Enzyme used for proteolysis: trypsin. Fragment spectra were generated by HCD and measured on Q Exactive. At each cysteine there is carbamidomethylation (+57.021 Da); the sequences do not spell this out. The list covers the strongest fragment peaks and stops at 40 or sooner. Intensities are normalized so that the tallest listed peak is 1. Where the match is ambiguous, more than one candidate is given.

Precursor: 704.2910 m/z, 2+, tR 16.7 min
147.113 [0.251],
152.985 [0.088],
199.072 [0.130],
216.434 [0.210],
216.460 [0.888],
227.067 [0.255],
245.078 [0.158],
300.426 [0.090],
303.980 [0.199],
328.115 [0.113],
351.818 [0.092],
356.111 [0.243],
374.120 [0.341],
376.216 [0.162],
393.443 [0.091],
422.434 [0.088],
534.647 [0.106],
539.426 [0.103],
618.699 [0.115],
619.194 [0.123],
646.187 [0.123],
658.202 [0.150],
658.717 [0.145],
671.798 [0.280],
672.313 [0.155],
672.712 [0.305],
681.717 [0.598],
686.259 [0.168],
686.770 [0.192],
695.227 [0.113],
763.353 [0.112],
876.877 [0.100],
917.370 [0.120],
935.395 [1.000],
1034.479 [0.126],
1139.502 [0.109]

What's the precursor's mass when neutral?
1406.567 Da, found by subtracting 1.00728 from the m/z and multiplying the difference by 2.

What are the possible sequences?
EDEVDGEEETQK, probability 99%

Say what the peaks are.
147.11 is y1, 227.07 is b2-H2O, 245.08 is b2, 356.11 is b3-H2O, 374.12 is b3, 376.22 is y3, 763.35 is y6, 917.37 is y8-H2O, 935.40 is y8, 1034.48 is y9